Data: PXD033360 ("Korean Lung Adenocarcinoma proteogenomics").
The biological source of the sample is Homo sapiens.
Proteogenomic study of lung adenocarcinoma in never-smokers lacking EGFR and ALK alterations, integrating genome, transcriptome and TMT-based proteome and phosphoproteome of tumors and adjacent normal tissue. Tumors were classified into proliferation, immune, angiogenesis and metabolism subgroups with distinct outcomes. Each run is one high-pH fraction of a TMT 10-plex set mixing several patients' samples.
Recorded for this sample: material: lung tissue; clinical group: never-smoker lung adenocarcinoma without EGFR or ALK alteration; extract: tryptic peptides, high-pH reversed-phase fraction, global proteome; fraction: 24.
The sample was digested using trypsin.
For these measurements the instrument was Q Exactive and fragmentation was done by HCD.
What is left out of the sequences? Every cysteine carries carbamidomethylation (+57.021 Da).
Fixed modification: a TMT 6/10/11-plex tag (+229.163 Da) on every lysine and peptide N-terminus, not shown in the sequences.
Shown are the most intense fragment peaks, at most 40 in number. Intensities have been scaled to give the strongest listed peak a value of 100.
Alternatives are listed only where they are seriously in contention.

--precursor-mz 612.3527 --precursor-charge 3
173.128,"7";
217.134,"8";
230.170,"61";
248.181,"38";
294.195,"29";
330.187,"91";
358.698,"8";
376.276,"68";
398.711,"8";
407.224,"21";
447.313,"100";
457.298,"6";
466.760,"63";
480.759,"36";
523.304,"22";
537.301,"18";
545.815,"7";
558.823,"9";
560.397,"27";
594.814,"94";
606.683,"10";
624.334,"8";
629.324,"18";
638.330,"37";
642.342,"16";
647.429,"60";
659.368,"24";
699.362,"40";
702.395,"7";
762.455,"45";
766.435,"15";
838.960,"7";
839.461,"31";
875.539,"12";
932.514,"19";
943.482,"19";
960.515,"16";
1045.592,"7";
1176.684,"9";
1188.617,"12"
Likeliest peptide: TRGDGPFLDSLAK
Est. probability: 0.99
Mods: only the fixed ones
Formula: C76[13C]8H137N19[15N]2O24
Precursor mass error: +0.5 ppm
Intensity explained: 77%
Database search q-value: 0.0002
Organism: Homo sapiens
Neutral mass: 1834.036 Da
Interpreted peaks:
y2	447.313
b9(2+)	594.814
b4(2+)	330.187
y1	376.276
tag ion	230.170
y4	647.429
y5	762.455
b5-NH3	699.362
b10(2+)	638.330
b7(2+)	480.759
y3	560.397
b4	659.368
b6(2+)	407.224
a7	932.514
b7-NH3	943.482
b10-H2O(2+)	629.324
b8(2+)	537.301
b4-NH3	642.342
b7	960.515
y6	875.539
b9	1188.617
precursor-NH3(3+)	606.683
y9	1176.684
b5(2+)	358.698
b6-NH3(2+)	398.711